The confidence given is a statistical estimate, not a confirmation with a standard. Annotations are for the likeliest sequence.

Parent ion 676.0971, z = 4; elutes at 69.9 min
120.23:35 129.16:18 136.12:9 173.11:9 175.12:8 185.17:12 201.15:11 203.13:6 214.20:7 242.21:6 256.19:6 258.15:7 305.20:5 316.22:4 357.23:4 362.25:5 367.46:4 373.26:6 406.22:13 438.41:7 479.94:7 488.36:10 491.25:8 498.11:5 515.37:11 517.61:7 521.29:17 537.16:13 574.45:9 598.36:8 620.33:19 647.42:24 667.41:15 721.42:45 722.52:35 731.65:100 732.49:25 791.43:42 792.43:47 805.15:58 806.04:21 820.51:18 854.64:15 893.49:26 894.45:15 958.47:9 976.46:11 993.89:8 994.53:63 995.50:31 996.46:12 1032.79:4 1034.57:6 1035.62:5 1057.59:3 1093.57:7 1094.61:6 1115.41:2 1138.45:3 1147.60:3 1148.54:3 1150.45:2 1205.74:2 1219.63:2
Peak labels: [(120.23, "immonium F"), (129.16, "y(1)-H2O"), (136.12, "immonium Y"), (201.15, "y(2)-NH3"), (258.15, "b(2)"), (305.20, "y(3)"), (406.22, "y(4)"), (515.37, "b(4)"), (521.29, "y(5)"), (537.16, "b(13)^3+"), (574.45, "b(9)^2+"), (620.33, "y(6)"), (721.42, "y(7)"), (731.65, "b(12)^2+"), (791.43, "b(6)"), (792.43, "y(8)"), (805.15, "b(13)^2+"), (854.64, "b(14)^2+"), (893.49, "y(9)"), (894.45, "y(9) isotope"), (976.46, "y(10)-H2O"), (994.53, "y(10)"), (995.50, "y(10) isotope"), (1034.57, "b(8)"), (1035.62, "b(8) isotope"), (1093.57, "y(11)"), (1094.61, "y(11) isotope"), (1147.60, "b(9)"), (1148.54, "b(20)^2+")]
Proposed peptide: TRQEYLKDLAENFVTTATVDTSAK
Probability correct: 99%
Modifications: none; Elemental formula: C117H189N31O42; Theoretical neutral mass: 2700.3606 Da; Precursor mass error: -0.5 ppm; Cleavages seen: 15 of 23; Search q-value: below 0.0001; Protein's organism: Mus musculus; Measured neutral mass: 2700.359 Da; Order taken from the database: T1-R2, Q3-E4, Y5-L6, K7-D8, A10-N12, S22-K24

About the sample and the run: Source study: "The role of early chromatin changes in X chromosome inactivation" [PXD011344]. Sample species: Mus musculus. Sample details: strain: TX1072 female embryonic stem cell line or derived clone; material: embryonic stem cell nuclear extract; extract: anti-FLAG immunoprecipitation, on-bead digest. Protein digestion was performed with trypsin. How were the spectra acquired? On Orbitrap Fusion, using HCD. The fragment scans are low resolution (about ±0.5 m/z).